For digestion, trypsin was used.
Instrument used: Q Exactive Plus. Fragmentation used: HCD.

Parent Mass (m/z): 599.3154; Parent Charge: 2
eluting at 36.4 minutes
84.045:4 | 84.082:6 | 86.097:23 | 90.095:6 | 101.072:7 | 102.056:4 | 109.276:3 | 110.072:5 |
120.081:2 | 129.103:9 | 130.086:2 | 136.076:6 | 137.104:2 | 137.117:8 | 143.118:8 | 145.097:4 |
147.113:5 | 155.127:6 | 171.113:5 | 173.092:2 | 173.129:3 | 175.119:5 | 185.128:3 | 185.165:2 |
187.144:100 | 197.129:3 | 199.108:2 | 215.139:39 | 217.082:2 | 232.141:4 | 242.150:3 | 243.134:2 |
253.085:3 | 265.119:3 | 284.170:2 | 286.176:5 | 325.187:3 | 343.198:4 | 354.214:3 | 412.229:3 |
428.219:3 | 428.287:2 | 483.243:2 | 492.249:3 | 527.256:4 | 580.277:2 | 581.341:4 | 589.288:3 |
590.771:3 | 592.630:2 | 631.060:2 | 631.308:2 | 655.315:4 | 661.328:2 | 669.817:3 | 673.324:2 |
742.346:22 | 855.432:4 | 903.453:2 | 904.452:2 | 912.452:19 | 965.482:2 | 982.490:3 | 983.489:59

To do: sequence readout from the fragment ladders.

Precursor record: m/z 599.3154 | charge 2+ | neutral mass 1196.616 Da.

Starting from water plus a proton (19.018), the y series reads from the C-terminus:
y1 155.127: +136.109 = K(+8.01)
y2 284.170: +129.043 = E
y3 412.229: +128.059 = Q
y4 527.256: +115.027 = D
y5 655.315: +128.059 = Q
y6 742.346: +87.031 = S
y7 855.432: +113.086 = L/I
y8 912.452: +57.020 = G
y9 983.489: +71.037 = A
Remaining mass between the last y ion and MH+: 214.13 = perhaps L/I + T (order unknown)

b-ion ladder, read starting at the N-terminus, from a single proton (1.007):
b2 215.139: +214.132 = perhaps L/I + T (order unknown)
b3 286.176: +71.037 = A
b4 343.198: +57.022 = G

Together the steps give (214.132 Da)AGLSQDQEK[+8.0142], with each open stretch written as its mass. Read L as L or I.

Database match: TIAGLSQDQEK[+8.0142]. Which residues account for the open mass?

TI accounts for the 214.132 gap (calc. 214.132).
Total: 1196.613 Da calculated, 1196.616 Da from the precursor.

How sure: secure, 99%
Explained peaks:
155.127 y1
284.170 y2
412.229 y3
527.256 y4
655.315 y5
742.346 y6
855.432 y7
428.219 y7^2
912.452 y8
983.489 y9
492.249 y9^2
215.139 b2
286.176 b3
343.198 b4
137.117 y1-18
965.482 y9-18
483.243 y9-18^2
197.129 b2-18
325.187 b4-18
187.144 a2
143.118 GL-28 internal
171.113 GL internal
185.128 IA internal
242.150 IAG internal
84.045 immonium E-18
86.097 immonium L/I
101.072 immonium Q
102.056 immonium E